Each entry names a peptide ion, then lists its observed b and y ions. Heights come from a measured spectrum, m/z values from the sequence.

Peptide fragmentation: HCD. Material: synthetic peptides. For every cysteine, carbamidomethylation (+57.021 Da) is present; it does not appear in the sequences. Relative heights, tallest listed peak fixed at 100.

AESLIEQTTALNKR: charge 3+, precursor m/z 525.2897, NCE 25
(175.119, 5) (y1)
(201.087, 26) (b2)
(288.119, 7) (b3)
(401.203, 3) (b4)
(466.270, 4) (y8^2+)
(530.791, 19) (y9^2+)
(587.333, 34) (y10^2+)
(643.875, 10) (y11^2+)
(687.391, 100) (y12^2+)
(751.912, 7) (y13^2+)
(1060.575, 3) (y9)

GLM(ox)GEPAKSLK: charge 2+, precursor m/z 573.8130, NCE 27
(147.113, 13) (y1)
(171.113, 14) (b2)
(260.197, 4) (y2)
(318.148, 16) (b3)
(347.229, 10) (y3)
(375.170, 3) (b4)
(444.218, 1) (b9^2+)
(475.324, 3) (y4)
(488.760, 100) (y9^2+)
(500.760, 1) (b10^2+)
(504.212, 14) (b5)
(545.302, 10) (y10^2+)
(546.361, 1) (y5)
(643.414, 67) (y6)
(672.302, 2) (b7)
(772.456, 6) (y7)
(800.397, 2) (b8)
(829.478, 56) (y8)
(887.429, 4) (b9)
(976.513, 15) (y9)
(1000.513, 10) (b10)

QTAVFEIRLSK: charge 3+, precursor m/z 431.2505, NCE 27
(147.113, 6) (y1)
(230.114, 3) (b2)
(234.145, 3) (y2)
(252.169, 1) (y4^2+)
(301.151, 1) (b3)
(308.711, 23) (y5^2+)
(347.229, 1) (y3)
(373.232, 10) (y6^2+)
(400.219, 1) (b4)
(446.766, 100) (y7^2+)
(496.300, 32) (y8^2+)
(503.330, 5) (y4)
(529.803, 1) (b9^2+)
(531.819, 26) (y9^2+)
(547.287, 1) (b5)
(573.319, 10) (b10^2+)
(582.343, 5) (y10^2+)
(616.414, 15) (y5)
(745.457, 17) (y6)
(892.525, 17) (y7)
(991.594, 2) (y8)

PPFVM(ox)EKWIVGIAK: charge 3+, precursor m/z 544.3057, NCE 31
(147.113, 35) (y1)
(195.113, 3) (b2)
(218.150, 41) (y2)
(244.166, 1) (y5^2+)
(331.234, 5) (y3)
(342.181, 3) (b3)
(388.255, 39) (y4)
(393.747, 3) (y7^2+)
(423.215, 2) (b7^2+)
(441.250, 14) (b4)
(457.795, 4) (y8^2+)
(487.324, 56) (y5)
(516.255, 23) (b8^2+)
(572.797, 8) (b9^2+)
(588.285, 15) (b5)
(595.834, 9) (y10^2+)
(600.408, 57) (y6)
(622.331, 2) (b10^2+)
(645.368, 19) (y11^2+)
(650.842, 11) (b11^2+)
(707.384, 2) (b12^2+)
(717.328, 21) (b6)
(718.902, 26) (y12^2+)
(767.429, 100) (y13^2+)
(786.487, 57) (y7)
(845.423, 24) (b7)
(914.582, 7) (y8)
(1031.502, 5) (b8)
(1043.625, 6) (y9)
(1190.660, 3) (y10)
(1289.729, 2) (y11)

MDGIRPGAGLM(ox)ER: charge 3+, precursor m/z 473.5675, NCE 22
(175.119, 1) (y1)
(247.075, 12) (b2)
(282.644, 1) (y4^2+)
(287.144, 1) (b5^2+)
(304.096, 2) (b3)
(304.162, 1) (y2)
(311.155, 1) (y5^2+)
(346.673, 1) (y6^2+)
(364.181, 1) (b7^2+)
(399.700, 1) (b8^2+)
(423.711, 1) (y8^2+)
(428.211, 1) (b9^2+)
(451.197, 2) (y3)
(501.761, 5) (y9^2+)
(558.303, 4) (y10^2+)
(564.281, 1) (y4)
(573.281, 1) (b5)
(586.814, 71) (y11^2+)
(621.302, 1) (y5)
(644.327, 100) (y12^2+)
(692.340, 1) (y6)
(727.356, 1) (b7)
(749.361, 1) (y7)
(798.393, 1) (b8)
(846.414, 1) (y8)
(855.414, 1) (b9)

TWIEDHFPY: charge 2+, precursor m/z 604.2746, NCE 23
(182.081, 2) (y1)
(279.134, 31) (y2)
(288.134, 90) (b2)
(401.218, 10) (b3)
(426.202, 4) (y3)
(460.711, 3) (y7^2+)
(465.211, 4) (b7^2+)
(513.738, 4) (b8^2+)
(530.261, 2) (b4)
(553.751, 9) (y8^2+)
(563.261, 2) (y4)
(645.288, 1) (b5)
(678.288, 7) (y5)
(782.347, 4) (b6)
(807.331, 29) (y6)
(920.415, 100) (y7)
(929.415, 25) (b7)
(1026.468, 1) (b8)
(1106.494, 2) (y8)

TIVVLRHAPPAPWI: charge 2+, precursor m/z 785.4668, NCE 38
(132.102, 10) (y1)
(215.139, 59) (b2)
(314.207, 34) (b3)
(318.181, 50) (y2)
(410.264, 18) (b7^2+)
(413.276, 16) (b4)
(415.234, 82) (y3)
(445.782, 40) (b8^2+)
(494.309, 36) (b9^2+)
(542.835, 9) (b10^2+)
(578.353, 22) (b11^2+)
(583.324, 6) (y5)
(680.377, 65) (y6)
(682.461, 54) (b6)
(819.520, 31) (b7)
(890.557, 100) (b8)
(1044.574, 12) (y9)
(1155.700, 57) (b11)
(1157.658, 13) (y10)
(1256.726, 12) (y11)
(1355.795, 14) (y12)

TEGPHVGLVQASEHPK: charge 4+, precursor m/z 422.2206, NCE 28
(147.113, 38) (y1)
(191.116, 3) (y3^2+)
(231.098, 43) (b2)
(244.166, 63) (y2)
(261.619, 7) (b5^2+)
(288.119, 3) (b3)
(299.153, 14) (y5^2+)
(334.672, 12) (y6^2+)
(339.664, 10) (b7^2+)
(381.224, 28) (y3)
(396.206, 31) (b8^2+)
(398.701, 8) (y7^2+)
(434.570, 2) (y12^3+)
(445.740, 16) (b9^2+)
(448.235, 10) (y8^2+)
(466.921, 2) (y13^3+)
(485.928, 9) (y14^3+)
(509.769, 6) (b10^2+)
(510.267, 22) (y4)
(522.231, 8) (b5)
(528.943, 3) (y15^3+)
(582.822, 8) (y11^2+)
(597.299, 83) (y5)
(621.299, 2) (b6)
(668.336, 100) (y6)
(678.321, 10) (b7)
(791.405, 50) (b8)
(796.395, 23) (y7)
(890.473, 12) (b9)